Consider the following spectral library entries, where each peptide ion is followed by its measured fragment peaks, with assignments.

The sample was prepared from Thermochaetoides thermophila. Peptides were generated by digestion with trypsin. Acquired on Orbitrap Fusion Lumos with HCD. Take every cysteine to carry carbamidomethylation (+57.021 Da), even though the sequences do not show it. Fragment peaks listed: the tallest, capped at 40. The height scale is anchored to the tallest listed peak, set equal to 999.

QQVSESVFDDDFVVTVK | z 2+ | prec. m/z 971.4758
187.107: 135 internal VS
199.071: 122 internal SE-H2O
217.082: 214 internal SE
239.113: 708 b_2-H2O
240.097: 999 b_2-NH3
246.155: 133
257.124: 790 b_2
286.104: 184 internal SES-H2O
304.114: 174 internal SES
311.172: 354
338.182: 366 b_3-H2O
339.165: 573 b_3-NH3
347.228: 630 y_3
356.192: 286 b_3
408.187: 366
426.198: 250 b_4-NH3
446.296: 518 y_4
493.156: 201 internal FDDD
537.229: 182
554.256: 192 b_5-H2O
592.225: 198
640.225: 151
692.436: 324 y_6
739.295: 125
807.457: 142 y_7
842.433: 223
922.489: 164 y_8
962.466: 194 p-H2O²⁺
962.972: 397 p-H2O²⁺ isotope
1037.515: 223 y_9
1184.583: 923 y_10
1232.521: 181
1233.498: 139 b_11-NH3
1283.651: 207 y_11
1370.677: 305 y_12
1371.680: 387 y_12 isotope
1586.750: 257 y_14
1587.760: 479 y_14 isotope
1685.825: 143 y_15
1686.828: 452
Probability: 0.99

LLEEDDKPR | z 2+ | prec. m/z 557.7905
188.724: 23
193.086: 23
199.180: 616 a_2
215.138: 32 internal LE-CO
227.175: 296 b_2
243.133: 60 internal LE
258.149: 21 y_4²⁺
259.554: 22
272.171: 115 y_2
371.180: 29 y_6-H2O²⁺
372.176: 29 internal LEE
380.185: 25 y_6²⁺
400.266: 173 y_3
435.701: 211 y_7-H2O²⁺
437.796: 25
444.706: 145 y_7²⁺
449.698: 24
464.941: 46
489.979: 25
501.248: 294 y_8²⁺
515.292: 130 y_4
548.786: 37 p-H2O²⁺
630.320: 130 y_5
741.349: 33 y_6-H2O
759.362: 390 y_6
870.395: 79 y_7-H2O
872.385: 31
888.405: 999 y_7
1001.489: 158 y_8
1011.468: 37
1011.863: 29
Probability: 0.99

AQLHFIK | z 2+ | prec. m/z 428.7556
183.076: 203 b_2-NH3
185.165: 70
200.103: 245 b_2
202.082: 36
208.953: 128
217.082: 45
223.155: 39
233.164: 41
251.150: 166
257.139: 45
260.197: 55 y_2
285.134: 145
288.203: 78
342.997: 40
359.028: 999
362.181: 68
380.209: 45
384.232: 118
384.723: 92 y_6-NH3²⁺
398.219: 297 internal LHF
407.265: 181 y_3
411.237: 44
417.245: 63
450.244: 76 b_4
472.215: 101
481.261: 37
509.251: 68
511.299: 38 internal LHFI
530.329: 85
544.324: 198 y_4
569.321: 74 a_5
571.931: 37
586.258: 173
597.315: 128 b_5
613.404: 65
627.382: 156
629.299: 42
646.351: 54
657.408: 315 y_5
768.441: 85 y_6-NH3
Probability: 0.99

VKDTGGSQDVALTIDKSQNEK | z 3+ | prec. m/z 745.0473
228.170: 308 b_2
244.129: 109 internal KD
272.124: 132
343.197: 237 b_3
367.195: 113 y_6²⁺
373.172: 189 y_3-NH3
390.198: 100 y_3
444.706: 237 b_9²⁺
531.775: 155 y_9²⁺
546.216: 101
588.317: 87 y_10²⁺
605.289: 338 y_5
661.243: 123
706.020: 90
712.025: 393 y_20³⁺
733.383: 351 y_6
739.043: 113 p-H2O³⁺
760.312: 106
789.337: 112
831.375: 81
848.410: 639 y_7
866.936: 108 y_16²⁺
888.405: 382 b_9
895.448: 348 y_17²⁺
945.973: 368 y_18²⁺
953.475: 99
959.444: 122
961.493: 459 y_8
987.471: 126 b_10
994.481: 155 y_19-H2O²⁺
1003.486: 999 y_19²⁺
1044.527: 87 y_9-H2O
1058.510: 341 b_11
1062.541: 890 y_9
1171.595: 102 b_12
1175.625: 467 y_10
1246.662: 574 y_11
1254.631: 83 b_13-H2O
1345.731: 179 y_12
1460.759: 88 y_13
Probability: 0.99